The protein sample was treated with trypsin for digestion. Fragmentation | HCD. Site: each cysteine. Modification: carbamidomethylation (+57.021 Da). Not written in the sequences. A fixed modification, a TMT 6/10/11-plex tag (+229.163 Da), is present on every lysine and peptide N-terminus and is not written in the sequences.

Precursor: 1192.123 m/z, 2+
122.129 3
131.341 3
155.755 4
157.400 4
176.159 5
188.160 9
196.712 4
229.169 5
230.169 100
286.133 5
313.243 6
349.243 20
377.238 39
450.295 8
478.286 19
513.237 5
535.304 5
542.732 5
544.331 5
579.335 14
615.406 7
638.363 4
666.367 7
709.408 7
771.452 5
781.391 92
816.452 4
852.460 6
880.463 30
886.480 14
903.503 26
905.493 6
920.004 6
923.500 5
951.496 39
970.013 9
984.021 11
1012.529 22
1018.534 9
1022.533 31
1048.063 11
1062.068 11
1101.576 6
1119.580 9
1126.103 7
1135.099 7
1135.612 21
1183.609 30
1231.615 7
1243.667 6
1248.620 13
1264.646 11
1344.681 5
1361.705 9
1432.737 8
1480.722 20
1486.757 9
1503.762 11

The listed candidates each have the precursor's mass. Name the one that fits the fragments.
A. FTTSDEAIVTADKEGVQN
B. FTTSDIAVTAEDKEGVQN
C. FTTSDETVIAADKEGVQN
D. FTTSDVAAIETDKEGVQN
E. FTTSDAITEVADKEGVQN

FTTSDVAAIETDKEGVQN (D).

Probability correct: 99%
Ions assigned:
903.503 → y6
1018.534 → y7
1119.580 → y8
1248.620 → y9
1361.705 → y10
1432.737 → y11
1503.762 → y12
377.238 → b1
478.286 → b2
579.335 → b3
666.367 → b4
781.391 → b5
880.463 → b6
951.496 → b7
1022.533 → b8
1135.612 → b9
1264.646 → b10
1480.722 → b12
984.021 → b14^2
1012.529 → b15^2
1062.068 → b16^2
1126.103 → b17^2
886.480 → y6-NH3
1101.576 → y8-H2O
1231.615 → y9-NH3
1344.681 → y10-NH3
1486.757 → y12-NH3
349.243 → a1
450.295 → a2
852.460 → a6
923.500 → a7
1183.609 → precursor-NH3^2
544.331 → internal-KEG
230.169 → whole tag